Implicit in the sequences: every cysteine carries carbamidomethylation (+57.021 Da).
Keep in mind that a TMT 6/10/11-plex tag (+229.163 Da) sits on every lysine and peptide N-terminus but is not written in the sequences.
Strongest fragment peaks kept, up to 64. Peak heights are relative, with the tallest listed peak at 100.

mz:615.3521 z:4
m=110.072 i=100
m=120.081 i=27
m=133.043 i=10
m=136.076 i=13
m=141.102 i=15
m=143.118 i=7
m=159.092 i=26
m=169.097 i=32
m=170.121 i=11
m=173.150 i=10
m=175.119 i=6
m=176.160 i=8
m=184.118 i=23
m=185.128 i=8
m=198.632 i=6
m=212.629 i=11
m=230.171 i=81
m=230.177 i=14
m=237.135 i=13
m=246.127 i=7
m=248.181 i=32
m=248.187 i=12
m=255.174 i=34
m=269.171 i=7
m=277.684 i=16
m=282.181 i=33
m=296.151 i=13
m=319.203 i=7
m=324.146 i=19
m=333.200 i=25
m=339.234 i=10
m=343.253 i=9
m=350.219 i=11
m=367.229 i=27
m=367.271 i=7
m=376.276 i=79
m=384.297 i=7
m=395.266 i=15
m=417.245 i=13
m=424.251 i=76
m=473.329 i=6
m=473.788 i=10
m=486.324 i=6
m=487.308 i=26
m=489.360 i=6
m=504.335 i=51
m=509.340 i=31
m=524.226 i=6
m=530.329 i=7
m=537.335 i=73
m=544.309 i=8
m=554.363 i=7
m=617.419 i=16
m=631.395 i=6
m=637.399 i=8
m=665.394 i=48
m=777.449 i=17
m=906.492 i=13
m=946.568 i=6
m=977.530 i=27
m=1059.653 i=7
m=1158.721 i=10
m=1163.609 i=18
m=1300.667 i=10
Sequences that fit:
  HGLQPALLVHWAECLQK, near certain, 99%
Molecular formula: C107[13C]8H182N28[15N]2O27S | Precursor error: +2.9 ppm | Intensity explained: 80% | Bonds covered: 15 of 16 | Source protein: E3 SUMO-protein ligase RanBP2 (RANBP2, P49792) | Location: 568-584 | Precursor neutral mass: 2457.379 Da
Ion assignments:
m=110.072 i=100 <imm(H)>
m=120.081 i=27 <n/a>
m=133.043 i=10 <imm(C(cam))>
m=136.076 i=13 <n/a>
m=141.102 i=15 <int. PA-28>
m=143.118 i=7 <n/a>
m=159.092 i=26 <imm(W)>
m=169.097 i=32 <int. PA>
m=170.121 i=11 <n/a>
m=173.150 i=10 <n/a>
m=175.119 i=6 <n/a>
m=176.160 i=8 <n/a>
m=184.118 i=23 <b1(2+)>
m=185.128 i=8 <int. AL>
m=198.632 i=6 <n/a>
m=212.629 i=11 <b2(2+)>
m=230.171 i=81 <tag ion>
m=230.177 i=14 <n/a>
m=237.135 i=13 <int. VH>
m=246.127 i=7 <n/a>
m=248.181 i=32 <n/a>
m=248.187 i=12 <n/a>
m=255.174 i=34 <n/a>
m=269.171 i=7 <b3(2+)>
m=277.684 i=16 <n/a>
m=282.181 i=33 <int. PAL>
m=296.151 i=13 <int. HW-28>
m=319.203 i=7 <n/a>
m=324.146 i=19 <int. HW>
m=333.200 i=25 <b4(2+)>
m=339.234 i=10 <a1>
m=343.253 i=9 <n/a>
m=350.219 i=11 <int. LVH>
m=367.229 i=27 <b1>
m=367.271 i=7 <n/a>
m=376.276 i=79 <y1>
m=384.297 i=7 <n/a>
m=395.266 i=15 <int. PALL>
m=417.245 i=13 <b6(2+)>
m=424.251 i=76 <b2>
m=473.329 i=6 <n/a>
m=473.788 i=10 <b7(2+)>
m=486.324 i=6 <y2-18>
m=487.308 i=26 <y2-17>
m=489.360 i=6 <n/a>
m=504.335 i=51 <y2>
m=509.340 i=31 <a3>
m=524.226 i=6 <int. HWAE>
m=530.329 i=7 <b8(2+)>
m=537.335 i=73 <b3>
m=544.309 i=8 <n/a>
m=554.363 i=7 <n/a>
m=617.419 i=16 <y3>
m=631.395 i=6 <int. PALLVH>
m=637.399 i=8 <a4>
m=665.394 i=48 <b4>
m=777.449 i=17 <y4>
m=906.492 i=13 <y5>
m=946.568 i=6 <b7>
m=977.530 i=27 <y6>
m=1059.653 i=7 <b8>
m=1158.721 i=10 <b9>
m=1163.609 i=18 <y7>
m=1300.667 i=10 <y8>

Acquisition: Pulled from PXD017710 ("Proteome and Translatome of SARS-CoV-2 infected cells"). Sample organism: Homo sapiens. Experimental condition: run type: fraction series; material: cells; fraction: 8. The enzyme used for digestion was trypsin. Instrument: Q Exactive HF; fragmentation: HCD.